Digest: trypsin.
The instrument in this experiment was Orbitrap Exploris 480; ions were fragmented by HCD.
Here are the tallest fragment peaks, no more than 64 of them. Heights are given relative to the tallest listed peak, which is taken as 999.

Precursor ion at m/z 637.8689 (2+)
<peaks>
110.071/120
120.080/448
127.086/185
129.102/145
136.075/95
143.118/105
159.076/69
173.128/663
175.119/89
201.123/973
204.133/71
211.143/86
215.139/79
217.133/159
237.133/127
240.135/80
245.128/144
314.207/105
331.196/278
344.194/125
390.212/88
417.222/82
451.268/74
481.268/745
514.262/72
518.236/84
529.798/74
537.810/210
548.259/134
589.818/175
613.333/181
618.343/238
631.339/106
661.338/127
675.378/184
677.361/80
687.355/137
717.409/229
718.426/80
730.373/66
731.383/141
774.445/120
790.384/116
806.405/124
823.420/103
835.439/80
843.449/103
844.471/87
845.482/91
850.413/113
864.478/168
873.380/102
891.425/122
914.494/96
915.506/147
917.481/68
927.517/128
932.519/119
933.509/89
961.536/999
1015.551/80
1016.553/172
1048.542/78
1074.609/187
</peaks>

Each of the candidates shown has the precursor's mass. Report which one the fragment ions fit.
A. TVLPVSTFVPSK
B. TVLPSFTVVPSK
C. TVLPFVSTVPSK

Candidate C. The b and y ion matches total 9 for A, 9 for B and 11 for C.

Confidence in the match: 0.99
Marked peaks: 120.080 [imm. F]; 129.102 [y1-H2O]; 173.128 [a2]; 201.123 [b2]; 211.143 [int(LP)]; 217.133 [int(PF-CO)]; 245.128 [int(PF)]; 314.207 [b3]; 331.196 [y3]; 344.194 [int(PFV)]; 481.268 [y9++]; 537.810 [y10++]; 618.343 [y6]; 631.339 [int(PFVSTV)]; 717.409 [y7]; 845.482 [b8]; 864.478 [y8]; 961.536 [y9]; 1074.609 [y10]